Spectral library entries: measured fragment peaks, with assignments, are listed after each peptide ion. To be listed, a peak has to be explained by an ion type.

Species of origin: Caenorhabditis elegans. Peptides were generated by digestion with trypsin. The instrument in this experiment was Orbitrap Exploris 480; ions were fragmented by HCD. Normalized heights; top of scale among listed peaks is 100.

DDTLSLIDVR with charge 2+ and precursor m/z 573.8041
702.41 / 100 y6
274.19 / 64 y2
314.10 / 32 b3-H2O
332.11 / 30 b3
815.50 / 27 y7
231.06 / 25 b2
615.38 / 25 y5
502.30 / 17 y4
187.14 / 15 TL-CO internal
916.55 / 11 y8
175.12 / 11 y1
389.21 / 10 y3
203.07 / 9 a2
215.14 / 7 TL internal
427.18 / 6 b4-H2O
304.11 / 5 a3
201.12 / 4 LS internal
449.77 / 4 y8-H2O^2
514.21 / 4 b5-H2O
445.19 / 3 b4
ID confidence: secure, 99%